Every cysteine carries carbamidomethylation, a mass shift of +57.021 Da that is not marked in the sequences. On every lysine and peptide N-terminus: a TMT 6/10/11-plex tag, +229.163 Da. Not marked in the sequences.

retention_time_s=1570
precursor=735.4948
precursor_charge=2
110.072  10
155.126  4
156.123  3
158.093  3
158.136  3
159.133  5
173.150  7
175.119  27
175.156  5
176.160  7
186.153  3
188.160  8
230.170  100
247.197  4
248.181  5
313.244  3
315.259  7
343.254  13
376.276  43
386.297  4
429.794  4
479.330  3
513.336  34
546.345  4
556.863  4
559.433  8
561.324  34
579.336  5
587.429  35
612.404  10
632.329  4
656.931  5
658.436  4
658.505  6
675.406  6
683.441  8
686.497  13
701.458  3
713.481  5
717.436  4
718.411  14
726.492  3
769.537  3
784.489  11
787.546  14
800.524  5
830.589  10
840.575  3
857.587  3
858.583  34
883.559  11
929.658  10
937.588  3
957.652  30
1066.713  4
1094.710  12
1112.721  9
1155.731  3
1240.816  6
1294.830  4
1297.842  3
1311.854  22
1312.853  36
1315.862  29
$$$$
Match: KVTAVHK
ID confidence: 99%
Modifications: only the fixed ones; Elemental formula: C59[13C]12H123N14[15N]3O15; Calculated mass: 1468.9698 Da; Precursor mass error: +3.6 ppm; Share of listed intensity explained: 56%; Order not shown by the fragments: none
Peak labels: 110.072 is imm H, 230.170 is tag ion, 376.276 is y1, 429.794 is b4(2+), 479.330 is b5(2+), 513.336 is y2, 559.433 is a1, 587.429 is b1, 612.404 is y3, 658.505 is a2, 683.441 is y4, 686.497 is b2, 726.492 is prec-H2O(2+), 769.537 is b3-H2O, 784.489 is y5, 787.546 is b3, 830.589 is a4, 840.575 is b4-H2O, 858.583 is b4, 883.559 is y6, 929.658 is a5, 957.652 is b5, 1066.713 is a6, 1094.710 is b6

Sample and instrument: Sampled organism(s): Mus musculus. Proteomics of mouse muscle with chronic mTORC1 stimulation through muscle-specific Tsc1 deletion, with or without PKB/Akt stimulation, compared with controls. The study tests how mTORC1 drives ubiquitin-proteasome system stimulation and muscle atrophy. Protease: trypsin. The instrument was Q Exactive HF.